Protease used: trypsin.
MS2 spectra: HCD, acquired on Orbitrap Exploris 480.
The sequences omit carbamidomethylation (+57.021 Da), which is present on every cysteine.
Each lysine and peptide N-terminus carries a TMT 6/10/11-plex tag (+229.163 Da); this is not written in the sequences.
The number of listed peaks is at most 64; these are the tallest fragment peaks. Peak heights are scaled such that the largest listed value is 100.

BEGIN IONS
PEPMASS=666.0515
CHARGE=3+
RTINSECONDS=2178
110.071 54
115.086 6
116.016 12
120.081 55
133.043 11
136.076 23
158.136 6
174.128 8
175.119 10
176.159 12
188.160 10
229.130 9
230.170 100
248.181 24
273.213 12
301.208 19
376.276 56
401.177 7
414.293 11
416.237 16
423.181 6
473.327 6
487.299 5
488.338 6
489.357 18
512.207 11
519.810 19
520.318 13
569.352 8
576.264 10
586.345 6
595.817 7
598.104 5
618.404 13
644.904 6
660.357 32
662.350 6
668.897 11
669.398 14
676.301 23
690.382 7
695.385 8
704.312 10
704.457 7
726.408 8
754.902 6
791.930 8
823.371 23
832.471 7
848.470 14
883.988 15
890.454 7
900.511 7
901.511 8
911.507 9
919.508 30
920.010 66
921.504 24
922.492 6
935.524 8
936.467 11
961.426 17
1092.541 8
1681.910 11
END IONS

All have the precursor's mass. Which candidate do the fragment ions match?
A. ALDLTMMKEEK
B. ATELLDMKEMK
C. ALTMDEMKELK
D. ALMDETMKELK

Best fit: D
A count of matched b and y ions gives 5 for A, 3 for B, 9 for C and 12 for D.

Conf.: 99%
Ion assignments: whole tag at 230.170, a1 at 273.213, b1 at 301.208, y1 at 376.276, b2 at 414.293, y4(2+) at 488.338, y2 at 489.357, y3 at 618.404, b4 at 660.357, y7(2+) at 668.897, y7(2+) 13C at 669.398, y8(2+) at 726.408, y9(2+) at 791.930, y10(2+) at 848.470, b6 at 890.454